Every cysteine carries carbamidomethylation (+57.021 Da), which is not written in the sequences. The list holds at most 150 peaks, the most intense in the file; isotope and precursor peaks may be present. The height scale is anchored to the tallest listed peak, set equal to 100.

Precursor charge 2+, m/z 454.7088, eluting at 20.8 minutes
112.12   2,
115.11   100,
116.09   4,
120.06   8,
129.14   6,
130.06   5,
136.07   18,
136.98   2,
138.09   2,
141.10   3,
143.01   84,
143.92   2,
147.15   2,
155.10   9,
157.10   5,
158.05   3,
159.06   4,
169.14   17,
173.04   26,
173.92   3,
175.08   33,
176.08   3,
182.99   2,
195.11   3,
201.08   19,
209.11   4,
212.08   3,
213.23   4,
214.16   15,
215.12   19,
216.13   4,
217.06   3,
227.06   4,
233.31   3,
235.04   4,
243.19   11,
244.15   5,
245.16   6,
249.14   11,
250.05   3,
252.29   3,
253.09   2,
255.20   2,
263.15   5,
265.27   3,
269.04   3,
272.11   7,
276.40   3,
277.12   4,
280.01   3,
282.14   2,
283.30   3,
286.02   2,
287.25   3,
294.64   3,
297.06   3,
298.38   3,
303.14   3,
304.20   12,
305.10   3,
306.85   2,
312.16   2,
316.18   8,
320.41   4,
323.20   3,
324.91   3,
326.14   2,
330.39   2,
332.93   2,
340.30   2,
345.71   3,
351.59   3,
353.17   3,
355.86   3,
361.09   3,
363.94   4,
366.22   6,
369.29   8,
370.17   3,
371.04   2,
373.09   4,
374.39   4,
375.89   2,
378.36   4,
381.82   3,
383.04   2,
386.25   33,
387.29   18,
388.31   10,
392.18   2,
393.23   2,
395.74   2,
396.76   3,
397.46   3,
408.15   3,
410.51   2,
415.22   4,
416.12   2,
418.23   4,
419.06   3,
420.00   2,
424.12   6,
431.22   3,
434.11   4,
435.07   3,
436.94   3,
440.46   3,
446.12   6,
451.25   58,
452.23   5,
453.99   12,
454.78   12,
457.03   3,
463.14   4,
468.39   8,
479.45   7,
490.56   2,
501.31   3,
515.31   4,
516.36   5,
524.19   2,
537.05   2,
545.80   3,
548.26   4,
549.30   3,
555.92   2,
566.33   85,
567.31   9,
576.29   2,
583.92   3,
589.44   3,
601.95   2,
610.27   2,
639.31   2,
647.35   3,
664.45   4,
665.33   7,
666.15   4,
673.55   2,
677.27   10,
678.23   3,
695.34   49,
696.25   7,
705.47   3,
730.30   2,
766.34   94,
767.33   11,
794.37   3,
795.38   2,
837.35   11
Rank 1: AAAEDFER
Chance of being right: 99%
Formula: C38H57N11O15 | Calculated mass: 907.4036 Da | Error: -0.6 ppm | Explained intensity: 49% | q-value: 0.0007 | Order taken from the database: none
Assigned peaks:
* 175.08 = y1
* 304.20 = y2
* 451.25 = y3
* 566.33 = y4
* 695.34 = y5
* 766.34 = y6
* 837.35 = y7
* 143.01 = b2
* 214.16 = b3
* 677.27 = y5-H2O
* 115.11 = a2
* 120.06 = immonium F
* 452.23 = y3 iso1
* 567.31 = y4 iso1
* 696.25 = y5 iso1
* 767.33 = y6 iso1

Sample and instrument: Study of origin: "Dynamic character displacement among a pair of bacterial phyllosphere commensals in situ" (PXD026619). The study's record names Rhizobium sp. Leaf68 and Sphingomonas sp. Leaf257. Proteins were digested with trypsin. Which instrument and fragmentation? Orbitrap Fusion and HCD. Expect fragment mass errors of up to 0.5 m/z.